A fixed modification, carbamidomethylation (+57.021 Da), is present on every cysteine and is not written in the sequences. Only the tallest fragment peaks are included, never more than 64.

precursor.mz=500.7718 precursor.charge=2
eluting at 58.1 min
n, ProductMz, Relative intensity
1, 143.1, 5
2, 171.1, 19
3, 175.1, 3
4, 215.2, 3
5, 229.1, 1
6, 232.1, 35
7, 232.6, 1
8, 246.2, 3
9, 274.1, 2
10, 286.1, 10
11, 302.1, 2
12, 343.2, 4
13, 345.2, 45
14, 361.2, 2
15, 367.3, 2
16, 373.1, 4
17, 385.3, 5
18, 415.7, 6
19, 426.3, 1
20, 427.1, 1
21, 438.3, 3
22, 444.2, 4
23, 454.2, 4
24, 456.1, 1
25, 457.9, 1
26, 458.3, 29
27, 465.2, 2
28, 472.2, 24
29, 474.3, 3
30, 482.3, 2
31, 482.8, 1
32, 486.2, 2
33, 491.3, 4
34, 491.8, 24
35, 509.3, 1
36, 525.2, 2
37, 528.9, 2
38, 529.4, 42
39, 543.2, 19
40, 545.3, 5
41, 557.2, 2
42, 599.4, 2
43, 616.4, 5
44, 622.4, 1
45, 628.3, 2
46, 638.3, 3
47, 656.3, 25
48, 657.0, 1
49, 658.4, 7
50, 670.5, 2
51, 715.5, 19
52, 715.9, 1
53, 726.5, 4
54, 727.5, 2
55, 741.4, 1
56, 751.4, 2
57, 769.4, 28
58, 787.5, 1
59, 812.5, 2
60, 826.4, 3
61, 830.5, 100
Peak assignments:
* 143.1 = a2
* 171.1 = b2
* 175.1 = y1
* 215.2 = y2-NH3
* 232.1 = y2
* 286.1 = b3
* 343.2 = b4
* 345.2 = y3
* 454.2 = b5-H2O
* 458.3 = y4
* 472.2 = b5
* 491.8 = p-H2O++
* 525.2 = b6-H2O
* 529.4 = y5
* 543.2 = b6
* 628.3 = a7
* 638.3 = b7-H2O
* 656.3 = b7
* 658.4 = y6
* 715.5 = y7
* 769.4 = b8
* 812.5 = y8-H2O
* 826.4 = b9
* 830.5 = y8
Ranked matches:
  AVDGEAILGR (firm)
Calculated monoisotopic mass: 999.5349 Da | Intensity explained: 84% | Backbone bonds with an ion: 8 of 9 | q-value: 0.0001 | Protein match: Transketolase-like pyrimidine-binding domain-containing protein (AB1Y20_007829, A0AB34ISY3) | Taxon: Prymnesium parvum | Measured neutral mass: 999.529 Da | Residues the ladder does not order: A1-V2

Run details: The sample material stems from Prymnesium parvum. The sample: strain: 12B1; material: lyophilized cell pellet; extract: tryptic peptides (urea/SDS lysate). Cleavage enzyme: trypsin. Fragment spectra were generated by CID and measured on Orbitrap Fusion. Fragment tolerance: 0.5 m/z.